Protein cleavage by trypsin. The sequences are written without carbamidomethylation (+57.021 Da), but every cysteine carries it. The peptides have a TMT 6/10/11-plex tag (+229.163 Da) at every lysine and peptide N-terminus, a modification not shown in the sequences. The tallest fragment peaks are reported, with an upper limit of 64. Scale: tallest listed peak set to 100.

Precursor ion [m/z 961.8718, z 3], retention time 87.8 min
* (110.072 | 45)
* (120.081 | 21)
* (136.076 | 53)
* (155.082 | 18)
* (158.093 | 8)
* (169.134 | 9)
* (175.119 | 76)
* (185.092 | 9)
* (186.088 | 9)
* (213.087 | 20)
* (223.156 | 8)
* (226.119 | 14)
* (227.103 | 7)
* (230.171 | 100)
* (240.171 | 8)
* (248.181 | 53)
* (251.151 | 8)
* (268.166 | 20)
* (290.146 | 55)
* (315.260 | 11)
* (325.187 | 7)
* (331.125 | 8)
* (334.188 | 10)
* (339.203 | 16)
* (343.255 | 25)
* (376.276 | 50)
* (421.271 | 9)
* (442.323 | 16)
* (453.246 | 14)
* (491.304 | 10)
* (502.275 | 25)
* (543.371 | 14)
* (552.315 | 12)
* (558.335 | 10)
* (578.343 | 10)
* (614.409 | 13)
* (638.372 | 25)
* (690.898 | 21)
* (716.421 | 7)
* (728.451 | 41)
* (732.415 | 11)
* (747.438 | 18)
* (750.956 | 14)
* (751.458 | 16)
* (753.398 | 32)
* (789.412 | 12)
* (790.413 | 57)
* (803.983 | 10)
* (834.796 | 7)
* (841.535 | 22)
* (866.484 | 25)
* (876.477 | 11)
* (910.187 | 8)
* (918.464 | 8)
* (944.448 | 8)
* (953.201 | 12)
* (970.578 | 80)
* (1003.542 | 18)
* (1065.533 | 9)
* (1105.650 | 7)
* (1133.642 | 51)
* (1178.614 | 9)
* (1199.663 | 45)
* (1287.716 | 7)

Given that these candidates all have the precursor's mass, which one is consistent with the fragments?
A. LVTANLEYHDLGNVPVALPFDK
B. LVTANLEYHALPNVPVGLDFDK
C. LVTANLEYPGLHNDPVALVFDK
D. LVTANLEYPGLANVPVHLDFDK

It's D: LVTANLEYPGLANVPVHLDFDK. b and y ions matched: 12 for A, 13 for B, 12 for C and 17 for D.

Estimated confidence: 0.99
Peak identities:
imm H: 110.07
imm F: 120.08
imm Y: 136.08
int(PG): 155.08
int(AN-CO): 158.09
int(AN): 186.09
int(HL-CO): 223.16
whole tag: 230.17
int(HL): 251.15
int(PGL): 268.17
a1: 315.26
int(PVH): 334.19
int(PGLA): 339.20
b1: 343.26
y1: 376.28
b2: 442.32
int(PGLAN): 453.25
y2: 491.30
y6++: 502.28
b3: 543.37
int(PGLANV): 552.32
b4: 614.41
y3: 638.37
b5: 728.45
y4: 753.40
b6: 841.54
y5: 866.48
b7: 970.58
y6: 1003.54
a8: 1105.65
b8: 1133.64
y8: 1199.66
b10: 1287.72